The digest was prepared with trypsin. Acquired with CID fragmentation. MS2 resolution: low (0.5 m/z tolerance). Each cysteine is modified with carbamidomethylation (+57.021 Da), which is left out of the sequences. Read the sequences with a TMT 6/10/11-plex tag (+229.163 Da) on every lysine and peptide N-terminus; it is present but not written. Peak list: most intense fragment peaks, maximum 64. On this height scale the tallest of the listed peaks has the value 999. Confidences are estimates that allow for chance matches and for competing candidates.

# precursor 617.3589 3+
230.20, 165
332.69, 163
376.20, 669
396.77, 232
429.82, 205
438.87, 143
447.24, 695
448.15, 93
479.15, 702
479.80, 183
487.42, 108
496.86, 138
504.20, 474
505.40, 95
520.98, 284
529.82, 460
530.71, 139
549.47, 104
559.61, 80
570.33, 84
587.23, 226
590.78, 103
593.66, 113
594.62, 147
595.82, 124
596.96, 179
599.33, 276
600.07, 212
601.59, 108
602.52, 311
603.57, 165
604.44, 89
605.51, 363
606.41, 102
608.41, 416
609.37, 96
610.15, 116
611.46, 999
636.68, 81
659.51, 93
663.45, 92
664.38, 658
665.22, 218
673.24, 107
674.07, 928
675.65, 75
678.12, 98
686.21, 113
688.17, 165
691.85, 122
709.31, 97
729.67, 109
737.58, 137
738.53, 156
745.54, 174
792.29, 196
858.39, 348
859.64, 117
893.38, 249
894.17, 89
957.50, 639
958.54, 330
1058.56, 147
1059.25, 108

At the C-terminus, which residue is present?
Lysine, K.

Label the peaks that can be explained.
376.20 (y1), 504.20 (y2), 664.38 (y3), 332.69 (y3++), 792.29 (y4), 396.77 (y4++), 893.38 (y5), 447.24 (y5++), 496.86 (y6++), 587.23 (b3), 858.39 (b6), 429.82 (b6++), 957.50 (b7), 479.15 (b7++), 1058.56 (b8), 529.82 (b8++), 593.66 (b9++), 674.07 (b10++), 611.46 (precursor-H2O+++), 505.40 (y2 M+1), 665.22 (y3 M+1), 958.54 (b7 M+1)

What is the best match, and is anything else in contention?
PLFTGLVTQCQK
Probability: 0.99

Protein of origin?
NAD(P)H-hydrate epimerase (Naxe, Q8K4Z3, Mus musculus), residues 143 to 154.

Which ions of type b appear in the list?
b3, b6, b7, b8, b9 and b10.

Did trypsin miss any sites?
Missed sites: 0.

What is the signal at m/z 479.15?
The ion at m/z 479.15 is b7++, corresponding to the first 7 residues (PLFTGLV), charge 2+.